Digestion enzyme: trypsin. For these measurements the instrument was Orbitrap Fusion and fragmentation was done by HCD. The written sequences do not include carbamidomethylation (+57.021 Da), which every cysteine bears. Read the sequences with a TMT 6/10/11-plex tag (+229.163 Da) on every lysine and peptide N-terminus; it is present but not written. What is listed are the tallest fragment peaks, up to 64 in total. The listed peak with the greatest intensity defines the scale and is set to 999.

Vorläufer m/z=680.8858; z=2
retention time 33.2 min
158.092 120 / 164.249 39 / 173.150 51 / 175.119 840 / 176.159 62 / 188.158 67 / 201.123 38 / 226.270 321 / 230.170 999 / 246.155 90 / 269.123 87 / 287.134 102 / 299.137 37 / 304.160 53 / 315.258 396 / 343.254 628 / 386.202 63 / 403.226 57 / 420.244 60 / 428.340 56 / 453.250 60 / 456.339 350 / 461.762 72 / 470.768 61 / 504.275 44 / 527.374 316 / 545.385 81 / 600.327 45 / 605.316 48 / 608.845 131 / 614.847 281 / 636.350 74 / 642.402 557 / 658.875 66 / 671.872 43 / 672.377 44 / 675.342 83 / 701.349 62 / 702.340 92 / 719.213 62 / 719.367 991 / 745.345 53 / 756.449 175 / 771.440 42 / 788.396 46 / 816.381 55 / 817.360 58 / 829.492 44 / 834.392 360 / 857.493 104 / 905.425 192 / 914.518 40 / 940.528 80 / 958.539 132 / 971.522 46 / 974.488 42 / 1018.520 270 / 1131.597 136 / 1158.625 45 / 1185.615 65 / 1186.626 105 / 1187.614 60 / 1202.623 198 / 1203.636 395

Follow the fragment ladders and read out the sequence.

With a charge of 2+, the precursor at m/z 680.8858 amounts to 1359.757 Da as a neutral molecule.

y ions in order from the C-terminus, measured from water plus a proton (19.018):
y1 175.119: +156.101 = R
y2 304.160: +129.041 = E
y3 403.226: +99.066 = V
y4 504.275: +101.049 = T
y5 605.316: +101.041 = T
y6 719.367: +114.051 = N
y7 834.392: +115.025 = maybe D
y8 905.425: +71.033 = A
y9 1018.520: +113.095 = L/I
Between the last y ion and the whole peptide (MH+): 342.24 = L/I with the terminal +229.16

b ions in order from the N-terminus, measured from a proton (1.007):
b1 343.254: +342.247 = L/I with the terminal +229.16
b2 456.339: +113.085 = L/I
b3 527.374: +71.035 = A
b4 642.402: +115.028 = maybe D
b5 756.449: +114.047 = N
b6 857.493: +101.044 = T
b7 958.539: +101.046 = T
Gap between the last b ion and the whole peptide (MH+, less water): 384.21 = a gap of unknown composition

Result: LLA<115.028>NTTVER, incomplete where a mass is shown. Mass does not tell L from I, so L stands for either.

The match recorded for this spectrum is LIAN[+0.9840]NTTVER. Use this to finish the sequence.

115.028: N[+0.9840], 115.027 by calculation
Calculated mass 1359.756 Da; observed 1359.757 Da.

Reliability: 0.99
Matched peaks: y1-NH3 = 158.092; y1 = 175.119; TV internal = 201.123; tag ion = 230.170; y2-NH3 = 287.134; y2 = 304.160; a1 = 315.258; b1 = 343.254; y3-NH3 = 386.202; y3 = 403.226; a2 = 428.340; b2 = 456.339; y4 = 504.275; b3 = 527.374; y5 = 605.316; b4 = 642.402; precursor-H2O(2+) = 671.872; precursor-NH3(2+) = 672.377; y6-H2O = 701.349; y6-NH3 = 702.340; y6 = 719.367; b5 = 756.449; y7-H2O = 816.381; y7-NH3 = 817.360; a6 = 829.492; y7 = 834.392; b6 = 857.493; y8 = 905.425; b7-H2O = 940.528; b7 = 958.539; y9 = 1018.520